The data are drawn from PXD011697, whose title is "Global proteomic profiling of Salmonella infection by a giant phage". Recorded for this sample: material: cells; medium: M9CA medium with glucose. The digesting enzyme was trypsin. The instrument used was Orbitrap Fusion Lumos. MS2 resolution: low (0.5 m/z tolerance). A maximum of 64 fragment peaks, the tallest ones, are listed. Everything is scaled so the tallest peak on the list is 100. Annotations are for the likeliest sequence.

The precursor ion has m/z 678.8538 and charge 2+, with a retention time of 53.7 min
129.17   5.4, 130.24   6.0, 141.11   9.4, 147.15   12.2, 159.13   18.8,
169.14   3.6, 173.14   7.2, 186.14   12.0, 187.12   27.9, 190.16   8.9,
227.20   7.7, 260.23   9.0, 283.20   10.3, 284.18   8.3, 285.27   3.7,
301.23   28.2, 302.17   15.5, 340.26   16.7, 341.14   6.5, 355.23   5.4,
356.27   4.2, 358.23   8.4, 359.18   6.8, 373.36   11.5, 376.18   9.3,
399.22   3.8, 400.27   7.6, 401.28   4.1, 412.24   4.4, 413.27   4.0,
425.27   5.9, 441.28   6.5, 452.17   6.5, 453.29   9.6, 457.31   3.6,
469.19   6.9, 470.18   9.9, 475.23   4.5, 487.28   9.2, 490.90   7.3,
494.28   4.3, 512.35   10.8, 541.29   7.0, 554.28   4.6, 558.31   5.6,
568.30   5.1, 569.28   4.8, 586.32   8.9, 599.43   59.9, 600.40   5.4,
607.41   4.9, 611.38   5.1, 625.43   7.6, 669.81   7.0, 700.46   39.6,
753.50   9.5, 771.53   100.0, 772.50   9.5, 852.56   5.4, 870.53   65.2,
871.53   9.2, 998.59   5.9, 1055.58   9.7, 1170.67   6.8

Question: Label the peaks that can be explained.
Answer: {"y1": 147.15, "y2": 260.23, "y3": 373.36, "y5": 599.43, "y6": 700.46, "y7": 771.53, "y8": 870.53, "y9": 998.59, "y10": 1055.58, "y11": 1170.67, "b2": 187.12, "b3": 302.17, "b4": 359.18, "b5": 487.28, "b6": 586.32, "y1-H2O": 129.17, "y3-H2O": 355.23, "y7-H2O": 753.50, "y8-H2O": 852.56, "b2-H2O": 169.14, "b5-H2O": 469.19, "b5-NH3": 470.18, "b6-H2O": 568.30, "a2": 159.13, "a6": 558.31, "y5+i": 600.40, "y7+i": 772.50, "y8+i": 871.53}

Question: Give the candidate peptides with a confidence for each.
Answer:
1. GEDGQVATPELIK (prob. 0.99)

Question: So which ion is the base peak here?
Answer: m/z 771.53 is identified as y7, representing the last 7 residues (ATPELIK), charge 1+.

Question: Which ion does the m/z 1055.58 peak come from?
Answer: m/z 1055.58 is identified as y10, representing the last 10 residues (GQVATPELIK), charge 1+.

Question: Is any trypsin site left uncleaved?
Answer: No site was missed.

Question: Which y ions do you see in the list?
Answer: y1, y2, y3, y5, y6, y7, y8, y9, y10 and y11.